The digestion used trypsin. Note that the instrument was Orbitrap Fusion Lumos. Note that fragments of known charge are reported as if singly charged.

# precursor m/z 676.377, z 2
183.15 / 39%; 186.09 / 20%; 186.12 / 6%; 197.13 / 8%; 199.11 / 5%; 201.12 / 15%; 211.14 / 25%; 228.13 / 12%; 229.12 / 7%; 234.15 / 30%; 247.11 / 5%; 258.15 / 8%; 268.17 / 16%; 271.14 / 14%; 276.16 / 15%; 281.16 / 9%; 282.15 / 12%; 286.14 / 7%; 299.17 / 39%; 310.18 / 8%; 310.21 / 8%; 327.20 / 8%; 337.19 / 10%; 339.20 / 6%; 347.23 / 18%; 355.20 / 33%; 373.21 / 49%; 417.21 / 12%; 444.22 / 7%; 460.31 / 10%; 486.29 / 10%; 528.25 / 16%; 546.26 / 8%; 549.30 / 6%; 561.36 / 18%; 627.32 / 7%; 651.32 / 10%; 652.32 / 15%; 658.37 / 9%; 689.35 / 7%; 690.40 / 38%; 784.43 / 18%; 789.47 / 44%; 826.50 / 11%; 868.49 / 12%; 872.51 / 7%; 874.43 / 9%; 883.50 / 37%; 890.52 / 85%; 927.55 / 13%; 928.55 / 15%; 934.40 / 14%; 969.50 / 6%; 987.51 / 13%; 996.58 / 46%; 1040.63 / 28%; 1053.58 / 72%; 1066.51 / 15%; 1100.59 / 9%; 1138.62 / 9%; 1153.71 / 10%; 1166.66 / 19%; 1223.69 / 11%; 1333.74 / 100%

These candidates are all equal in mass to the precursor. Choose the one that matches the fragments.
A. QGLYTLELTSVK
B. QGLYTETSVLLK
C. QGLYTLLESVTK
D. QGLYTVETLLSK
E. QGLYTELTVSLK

D fits best. In terms of matched b and y ions, the counts are 7 for A, 7 for B, 8 for C, 12 for D and 8 for E.

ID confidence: 99%
Peak assignments: {"186.09": "b2+", "201.12": "int(TV)", "229.12": "int(VE)", "234.15": "y2+", "281.16": "b3-H2O+", "282.15": "b3-NH3+", "299.17": "b3+", "347.23": "y3+", "444.22": "b4-H2O+", "460.31": "y4+", "546.26": "b5-NH3+", "561.36": "y5+", "690.40": "y6+", "789.47": "y7+", "872.51": "y8-H2O+", "874.43": "b8-H2O+", "890.52": "y8+", "987.51": "b9-H2O+", "1053.58": "y9+", "1100.59": "b10-H2O+", "1166.66": "y10+", "1223.69": "y11+"}